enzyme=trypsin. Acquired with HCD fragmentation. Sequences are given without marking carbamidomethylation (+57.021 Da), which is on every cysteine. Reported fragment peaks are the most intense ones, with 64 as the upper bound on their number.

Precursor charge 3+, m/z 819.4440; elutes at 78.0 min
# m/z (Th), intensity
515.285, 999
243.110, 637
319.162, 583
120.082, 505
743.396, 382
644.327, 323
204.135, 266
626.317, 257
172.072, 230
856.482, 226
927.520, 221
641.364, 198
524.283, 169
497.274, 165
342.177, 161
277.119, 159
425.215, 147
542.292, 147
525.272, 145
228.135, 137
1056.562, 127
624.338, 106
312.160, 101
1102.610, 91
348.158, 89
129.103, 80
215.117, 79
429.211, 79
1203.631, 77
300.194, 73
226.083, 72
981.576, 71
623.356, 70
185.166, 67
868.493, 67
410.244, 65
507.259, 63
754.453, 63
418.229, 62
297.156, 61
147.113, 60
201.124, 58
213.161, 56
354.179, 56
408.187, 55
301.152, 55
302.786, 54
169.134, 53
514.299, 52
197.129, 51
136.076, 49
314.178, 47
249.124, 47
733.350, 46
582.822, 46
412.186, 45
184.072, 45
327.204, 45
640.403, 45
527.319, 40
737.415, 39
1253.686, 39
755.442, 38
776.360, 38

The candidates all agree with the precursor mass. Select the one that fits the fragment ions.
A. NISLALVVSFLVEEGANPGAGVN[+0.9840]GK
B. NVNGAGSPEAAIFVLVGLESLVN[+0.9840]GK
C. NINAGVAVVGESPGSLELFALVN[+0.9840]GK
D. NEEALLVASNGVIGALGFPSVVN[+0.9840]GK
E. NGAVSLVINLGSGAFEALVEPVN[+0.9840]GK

NGAVSLVINLGSGAFEALVEPVN[+0.9840]GK, listed as E.

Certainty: firm, 99%
What each peak is: imm. F = 120.082, y1-H2O = 129.103, y1 = 147.113, internal-PV-CO = 169.134, b2 = 172.072, internal-LV-CO = 185.166, internal-PV = 197.129, internal-SL = 201.124, y2 = 204.135, internal-LV = 213.161, a3 = 215.117, b3-NH3 = 226.083, internal-IN = 228.135, b3 = 243.110, internal-FE-CO = 249.124, internal-FE = 277.119, internal-VSL = 300.194, y3-H2O = 301.152, y3 = 319.162, internal-VIN = 327.204, b4 = 342.177, internal-AFE = 348.158, b5-NH3 = 412.186, y4 = 418.229, b5 = 429.211, a6 = 514.299, y5 = 515.285, b6-H2O = 524.283, b6-NH3 = 525.272, b6 = 542.292, b7-H2O = 623.356, b7-NH3 = 624.338, y6-H2O = 626.317, b7 = 641.364, y6 = 644.327, b8-NH3 = 737.415, y7 = 743.396, b8 = 754.453, y8 = 856.482, b9 = 868.493, y9 = 927.520, b10 = 981.576, y10 = 1056.562, y11 = 1203.631, b14 = 1253.686